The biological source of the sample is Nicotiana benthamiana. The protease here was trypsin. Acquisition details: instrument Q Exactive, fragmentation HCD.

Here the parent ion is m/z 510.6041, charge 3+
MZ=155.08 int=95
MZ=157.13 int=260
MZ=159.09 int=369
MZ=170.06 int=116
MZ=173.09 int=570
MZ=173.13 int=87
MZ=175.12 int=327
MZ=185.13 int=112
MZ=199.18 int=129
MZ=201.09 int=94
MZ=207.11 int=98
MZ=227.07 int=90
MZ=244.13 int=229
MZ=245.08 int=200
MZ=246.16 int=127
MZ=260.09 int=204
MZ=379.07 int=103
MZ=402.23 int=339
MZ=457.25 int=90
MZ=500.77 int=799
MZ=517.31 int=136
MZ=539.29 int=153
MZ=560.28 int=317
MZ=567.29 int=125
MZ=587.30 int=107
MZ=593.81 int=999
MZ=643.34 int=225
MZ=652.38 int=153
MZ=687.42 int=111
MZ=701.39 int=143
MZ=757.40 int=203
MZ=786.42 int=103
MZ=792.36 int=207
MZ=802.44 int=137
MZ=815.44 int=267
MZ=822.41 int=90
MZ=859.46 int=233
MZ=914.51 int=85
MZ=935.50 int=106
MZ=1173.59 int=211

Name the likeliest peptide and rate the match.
{"TAAISGDVYIHPSAK": "confident"}

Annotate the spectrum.
173.09 b2; 402.23 y4; 815.44 y7; 244.13 b3; 1173.59 y11; 260.09 SGD internal; 652.38 y6; 539.29 y5; 587.30 y11^2+; 155.08 b2-18; 914.51 y8

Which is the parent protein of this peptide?
Mannose-1-phosphate guanyltransferase alpha-B (LOC107773227, A0A1S3Y7B8, Nicotiana tabacum), residues 294 to 308.

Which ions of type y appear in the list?
y4, y5, y6, y7, y8 and y11.

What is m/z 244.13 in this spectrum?
The signal at m/z 244.13 is annotated b3: the first 3 residues (TAA), charge 1+.